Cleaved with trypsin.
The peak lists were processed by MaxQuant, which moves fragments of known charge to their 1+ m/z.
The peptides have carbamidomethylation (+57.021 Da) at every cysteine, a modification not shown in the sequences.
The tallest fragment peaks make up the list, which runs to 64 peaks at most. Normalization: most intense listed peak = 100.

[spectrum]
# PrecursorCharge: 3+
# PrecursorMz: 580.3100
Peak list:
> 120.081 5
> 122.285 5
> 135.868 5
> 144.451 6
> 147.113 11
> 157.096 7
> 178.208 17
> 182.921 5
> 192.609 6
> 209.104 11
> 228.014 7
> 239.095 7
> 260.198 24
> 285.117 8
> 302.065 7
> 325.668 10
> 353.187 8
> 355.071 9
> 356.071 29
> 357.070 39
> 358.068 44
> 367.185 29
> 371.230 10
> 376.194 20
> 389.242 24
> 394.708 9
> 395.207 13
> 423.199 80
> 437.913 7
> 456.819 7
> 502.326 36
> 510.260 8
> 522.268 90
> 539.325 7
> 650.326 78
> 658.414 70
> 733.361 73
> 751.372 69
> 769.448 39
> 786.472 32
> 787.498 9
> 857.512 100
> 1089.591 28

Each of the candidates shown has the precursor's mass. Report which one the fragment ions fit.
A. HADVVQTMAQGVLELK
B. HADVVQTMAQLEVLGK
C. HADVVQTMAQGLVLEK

The answer is A. Looking at matched b and y ions, we get 15 for A, 12 for B and 13 for C.

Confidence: firm, 99%
Interpreted peaks: 147.113 -> y1 | 157.096 -> internal GV | 209.104 -> b2 | 260.198 -> y2 | 325.668 -> b6^2 | 367.185 -> b7-18^2 | 371.230 -> y3-18 | 376.194 -> b7^2 | 389.242 -> y3 | 395.207 -> a4 | 423.199 -> b4 | 502.326 -> y4 | 522.268 -> b5 | 650.326 -> b6 | 658.414 -> y6 | 733.361 -> b7-18 | 751.372 -> b7 | 769.448 -> y7-17 | 786.472 -> y7 | 857.512 -> y8 | 1089.591 -> y10